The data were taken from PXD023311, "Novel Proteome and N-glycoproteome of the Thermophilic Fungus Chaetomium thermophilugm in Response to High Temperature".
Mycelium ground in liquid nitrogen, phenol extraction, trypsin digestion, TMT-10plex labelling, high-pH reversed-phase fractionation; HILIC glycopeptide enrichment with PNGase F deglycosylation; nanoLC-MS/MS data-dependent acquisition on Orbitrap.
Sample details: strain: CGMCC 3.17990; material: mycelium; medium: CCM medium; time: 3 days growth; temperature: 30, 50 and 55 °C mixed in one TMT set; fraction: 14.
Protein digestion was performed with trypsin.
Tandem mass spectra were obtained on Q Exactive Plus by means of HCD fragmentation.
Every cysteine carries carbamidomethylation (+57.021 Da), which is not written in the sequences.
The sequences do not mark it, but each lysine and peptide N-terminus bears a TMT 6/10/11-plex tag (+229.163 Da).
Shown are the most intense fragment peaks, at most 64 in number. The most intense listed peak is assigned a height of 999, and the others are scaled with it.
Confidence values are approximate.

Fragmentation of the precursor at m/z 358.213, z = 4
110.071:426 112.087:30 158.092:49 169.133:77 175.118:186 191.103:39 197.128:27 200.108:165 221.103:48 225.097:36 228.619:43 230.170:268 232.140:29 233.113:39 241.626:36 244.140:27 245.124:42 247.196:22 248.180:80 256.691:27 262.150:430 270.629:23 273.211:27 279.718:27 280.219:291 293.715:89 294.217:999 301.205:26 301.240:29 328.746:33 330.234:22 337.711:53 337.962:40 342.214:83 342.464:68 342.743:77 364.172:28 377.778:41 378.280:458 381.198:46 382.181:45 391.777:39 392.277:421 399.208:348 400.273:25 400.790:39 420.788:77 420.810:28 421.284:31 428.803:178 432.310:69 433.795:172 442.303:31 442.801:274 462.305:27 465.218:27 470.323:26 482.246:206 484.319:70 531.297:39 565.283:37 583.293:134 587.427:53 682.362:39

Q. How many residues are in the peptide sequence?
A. The peptide has 8 residues.

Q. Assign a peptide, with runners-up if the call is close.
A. KPVTM[+15.9949]HSR
Confidence: confident

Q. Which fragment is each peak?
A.
110.07 → imm H
112.09 → imm R-NH3
158.09 → y(1)-NH3
169.13 → int. PV-CO
175.12 → y(1)
191.10 → y(3)-H2O++
197.13 → int. PV
200.11 → y(3)++
225.10 → int. HS
230.17 → intact tag
244.14 → y(2)-H2O
245.12 → y(2)-NH3
262.15 → y(2)
294.22 → b(1)++
342.21 → prec-CH4SO++++
342.46 → prec-CH4SO++++ iso1
342.74 → b(2)++
381.20 → y(3)-H2O
382.18 → y(3)-NH3
392.28 → b(3)++
399.21 → y(3)
433.80 → b(4)-H2O++
442.80 → b(4)++
482.25 → y(4)-CH4SO
583.29 → y(5)-CH4SO
587.43 → b(1)
682.36 → y(6)-CH4SO

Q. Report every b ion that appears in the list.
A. b1, b2, b3 and b4.

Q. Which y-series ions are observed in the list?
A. y1, y2 and y3.

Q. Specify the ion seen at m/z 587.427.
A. The peak at m/z 587.427 is b(1): the first residue (K), charge 1+.